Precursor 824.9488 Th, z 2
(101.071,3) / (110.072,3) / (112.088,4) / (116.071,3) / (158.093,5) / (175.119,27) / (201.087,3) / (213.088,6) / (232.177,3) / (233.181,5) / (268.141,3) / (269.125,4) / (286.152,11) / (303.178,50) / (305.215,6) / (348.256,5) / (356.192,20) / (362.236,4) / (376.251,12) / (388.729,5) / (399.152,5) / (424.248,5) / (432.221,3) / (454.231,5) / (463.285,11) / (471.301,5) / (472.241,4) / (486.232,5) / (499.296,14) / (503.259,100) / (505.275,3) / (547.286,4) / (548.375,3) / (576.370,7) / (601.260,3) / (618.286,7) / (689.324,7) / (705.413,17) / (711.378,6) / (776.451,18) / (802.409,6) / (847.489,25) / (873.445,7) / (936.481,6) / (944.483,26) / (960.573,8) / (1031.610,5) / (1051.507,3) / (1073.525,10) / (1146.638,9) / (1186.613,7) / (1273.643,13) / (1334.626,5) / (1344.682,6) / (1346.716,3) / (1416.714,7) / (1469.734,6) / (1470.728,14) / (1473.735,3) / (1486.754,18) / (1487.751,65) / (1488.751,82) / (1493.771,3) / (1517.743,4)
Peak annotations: 175.12 y1+, 303.18 y2+, 432.22 y3+, 503.26 y4+, 618.29 y5+, 689.32 y6+, 802.41 y7+, 873.45 y8+, 944.48 y9+, 1073.53 y10+, 1186.61 y11+, 1273.64 y12+, 376.25 b1+, 463.29 b2+, 576.37 b3+, 705.41 b4+, 776.45 b5+, 847.49 b6+, 960.57 b7+, 1031.61 b8+, 1146.64 b9+, 1346.72 b11+, 158.09 y1-NH3+, 286.15 y2-NH3+, 486.23 y4-NH3+, 601.26 y5-NH3+, 348.26 a1+, 548.38 a3+, 201.09 internal-EA, 101.07 imm Q, 112.09 imm R-NH3, 305.22 whole tag
Proposed peptide: (+304.21)-ASLEAAIADAEQR (prob. 0.99)
Formula: C63[13C]7H118N18[15N]2O25 | Calculated mass: 1647.8753 Da | Mass error: +4.7 ppm | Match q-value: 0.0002 | Protein match: Keratin, type II cytoskeletal 8 (Krt8, P11679) | Measured neutral mass: 1647.883 Da

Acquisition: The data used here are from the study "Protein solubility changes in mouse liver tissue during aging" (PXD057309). Organism of origin: Mus musculus. Sample details: run type: fraction series; material: liver; fraction: 22. Proteolysis: trypsin. The measurements used Orbitrap Exploris 480 as the mass spectrometer and HCD for fragmentation.